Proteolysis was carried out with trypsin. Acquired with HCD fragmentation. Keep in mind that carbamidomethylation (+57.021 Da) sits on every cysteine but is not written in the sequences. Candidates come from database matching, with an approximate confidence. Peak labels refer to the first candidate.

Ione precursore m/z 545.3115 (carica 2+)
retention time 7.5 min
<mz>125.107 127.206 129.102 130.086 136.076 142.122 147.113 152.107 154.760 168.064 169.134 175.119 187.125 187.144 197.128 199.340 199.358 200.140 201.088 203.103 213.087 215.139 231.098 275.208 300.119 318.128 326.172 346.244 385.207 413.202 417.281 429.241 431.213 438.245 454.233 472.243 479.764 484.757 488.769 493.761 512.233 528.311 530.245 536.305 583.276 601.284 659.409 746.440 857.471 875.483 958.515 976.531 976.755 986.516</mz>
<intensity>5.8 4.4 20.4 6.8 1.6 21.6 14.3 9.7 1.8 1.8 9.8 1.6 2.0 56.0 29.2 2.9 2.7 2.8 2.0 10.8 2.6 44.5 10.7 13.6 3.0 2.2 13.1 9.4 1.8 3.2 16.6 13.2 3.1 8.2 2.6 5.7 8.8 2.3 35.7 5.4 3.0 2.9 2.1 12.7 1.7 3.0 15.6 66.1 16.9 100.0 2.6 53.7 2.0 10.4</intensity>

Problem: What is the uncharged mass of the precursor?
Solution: 1088.608 Da, obtained as 2 × (m/z − 1.00728).

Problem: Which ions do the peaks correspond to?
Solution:
- y1-H2O, 129.10
- y1-NH3, 130.09
- y1, 147.11
- a2, 187.14
- b2-H2O, 197.13
- int AK, 200.14
- int EA, 201.09
- int TE-CO, 203.10
- int TE-H2O, 213.09
- b2, 215.14
- int TE, 231.10
- y2, 275.21
- int TES-H2O, 300.12
- int TES, 318.13
- b3-H2O, 326.17
- y3, 346.24
- int LEAA, 385.21
- b4-H2O, 413.20
- y4, 417.28
- y8-H2O²⁺, 429.24
- b4, 431.21
- y8²⁺, 438.25
- y9-H2O²⁺, 479.76
- y9²⁺, 488.77
- y5-H2O, 528.31
- precursor-H2O²⁺, 536.31
- y6, 659.41
- y7, 746.44
- y8-H2O, 857.47
- y8, 875.48
- y9-H2O, 958.52
- y9, 976.53

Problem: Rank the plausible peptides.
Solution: LTESLEAAKK (high)